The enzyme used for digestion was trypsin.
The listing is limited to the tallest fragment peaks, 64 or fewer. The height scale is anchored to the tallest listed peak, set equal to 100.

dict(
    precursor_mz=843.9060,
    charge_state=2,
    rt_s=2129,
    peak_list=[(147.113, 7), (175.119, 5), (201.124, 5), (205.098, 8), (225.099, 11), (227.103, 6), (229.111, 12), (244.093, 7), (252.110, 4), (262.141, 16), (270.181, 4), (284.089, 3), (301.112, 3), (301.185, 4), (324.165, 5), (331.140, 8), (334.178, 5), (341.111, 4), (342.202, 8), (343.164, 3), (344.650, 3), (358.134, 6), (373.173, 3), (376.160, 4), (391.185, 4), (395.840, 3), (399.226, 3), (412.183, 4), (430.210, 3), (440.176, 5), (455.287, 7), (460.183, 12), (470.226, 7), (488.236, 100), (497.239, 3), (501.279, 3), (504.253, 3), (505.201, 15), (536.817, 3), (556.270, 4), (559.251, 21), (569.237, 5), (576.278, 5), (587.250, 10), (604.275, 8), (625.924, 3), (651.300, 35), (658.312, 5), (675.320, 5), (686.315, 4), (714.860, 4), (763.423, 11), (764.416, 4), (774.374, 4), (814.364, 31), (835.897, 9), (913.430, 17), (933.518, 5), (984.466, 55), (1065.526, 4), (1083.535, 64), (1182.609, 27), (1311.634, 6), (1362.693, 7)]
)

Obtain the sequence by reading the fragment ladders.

At charge 2+, a precursor m/z of 843.9060 gives a neutral mass of 1685.797 Da.

With water plus a proton (19.018) as the starting point, the y ladder from the C-terminus reads:
y1 147.113: +128.095 = K
y2 262.141: +115.028 = D
y3 391.185: +129.044 = E
y4 488.236: +97.051 = P
y5 651.300: +163.064 = Y
y6 814.364: +163.064 = Y
y7 913.430: +99.066 = V
y8 984.466: +71.036 = A
y9 1083.535: +99.069 = V
y10 1182.609: +99.074 = V
y11 1311.634: +129.025 = E
Step from the last y ion to MH+: 375.17 = unidentified residues

b series from the N-terminal end, starting value H+ (1.007):
b2 205.098: +204.091 = perhaps F + G (order unknown)
b4 376.160: +171.062 = perhaps G + N (order unknown)
b5 505.201: +129.041 = E
b6 604.275: +99.074 = V
b8 774.374: +170.099 = perhaps A + V, or G + L/I (order unknown)

Reading, N- to C-terminus: {204.091}{171.062}EVVAVYYPEDK (unresolved stretches are given as masses).

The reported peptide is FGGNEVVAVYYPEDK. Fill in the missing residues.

Gap 204.091 -> FG (204.090)
Gap 171.062 -> GN (171.064)
Calculated mass 1685.794 Da; observed 1685.797 Da.

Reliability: 0.99
Annotation:
m/z 147.113: y1
m/z 205.098: b2
m/z 227.103: int PE
m/z 244.093: int NE
m/z 262.141: y2
m/z 270.181: int VVA
m/z 301.112: int GNE
m/z 334.178: int AVY
m/z 343.164: int NEV
m/z 358.134: int GGNE
m/z 373.173: y3-H2O
m/z 376.160: b4
m/z 391.185: y3
m/z 399.226: int EVVA
m/z 470.226: y4-H2O
m/z 488.236: y4
m/z 497.239: int AVYY
m/z 505.201: b5
m/z 576.278: a6
m/z 587.250: b6-NH3
m/z 604.275: b6
m/z 651.300: y5
m/z 686.315: b7-NH3
m/z 774.374: b8
m/z 814.364: y6
m/z 913.430: y7
m/z 984.466: y8
m/z 1065.526: y9-H2O
m/z 1083.535: y9
m/z 1182.609: y10
m/z 1311.634: y11